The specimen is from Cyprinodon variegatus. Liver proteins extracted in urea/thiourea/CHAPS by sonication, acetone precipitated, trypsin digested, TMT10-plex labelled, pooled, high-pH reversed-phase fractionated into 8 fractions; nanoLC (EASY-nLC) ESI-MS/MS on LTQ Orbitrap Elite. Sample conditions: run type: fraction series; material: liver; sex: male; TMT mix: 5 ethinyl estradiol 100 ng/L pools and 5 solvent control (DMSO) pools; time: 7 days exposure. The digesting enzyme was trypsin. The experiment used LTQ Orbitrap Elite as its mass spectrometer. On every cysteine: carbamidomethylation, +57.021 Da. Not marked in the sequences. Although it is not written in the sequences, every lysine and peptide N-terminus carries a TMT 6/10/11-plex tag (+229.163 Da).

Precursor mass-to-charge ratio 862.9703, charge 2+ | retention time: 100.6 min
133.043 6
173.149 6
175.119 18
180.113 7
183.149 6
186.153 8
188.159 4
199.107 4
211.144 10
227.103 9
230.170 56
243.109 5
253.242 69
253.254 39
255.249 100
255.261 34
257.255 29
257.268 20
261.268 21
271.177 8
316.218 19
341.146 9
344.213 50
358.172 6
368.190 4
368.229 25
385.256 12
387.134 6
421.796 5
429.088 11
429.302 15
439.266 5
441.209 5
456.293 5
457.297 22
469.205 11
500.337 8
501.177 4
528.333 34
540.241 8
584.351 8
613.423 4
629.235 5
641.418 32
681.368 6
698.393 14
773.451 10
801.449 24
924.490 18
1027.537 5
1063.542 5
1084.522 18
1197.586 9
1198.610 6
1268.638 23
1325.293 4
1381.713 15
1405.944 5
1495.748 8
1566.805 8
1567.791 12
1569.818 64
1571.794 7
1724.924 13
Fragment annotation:
175.119: y1
385.256: y3
456.293: y4
584.351: y5
698.393: y6
924.490: y8
1084.522: y9
1268.638: y11
1381.713: y12
344.213: b1
457.297: b2
528.333: b3
641.418: b4
801.449: b5
1027.537: b7
271.177: y2-NH3
368.229: y3-NH3
439.266: y4-NH3
681.368: y6-NH3
316.218: a1
429.302: a2
500.337: a3
613.423: a4
773.451: a5
1724.924: p
341.146: int. PEN
387.134: int. CPE
469.205: int. PENQ
501.177: int. CPEN
540.241: int. PENQA
133.043: Imm-C(cam)
230.170: whole tag
Ranking:
1. NLALCPENQAPIR - 0.99
Modified residues: only the fixed ones
Elemental formula: C71[13C]4H126N21[15N]O22S
Error: +1.1 ppm
Matched intensity: 49%
Backbone bonds with an ion: 10 of 12
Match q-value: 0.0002
Source protein: Junction plakoglobin a (A0A3Q2EG32)
Position in protein: 496-508
Order not fixed by the main ion series: P6-E7, P11-I12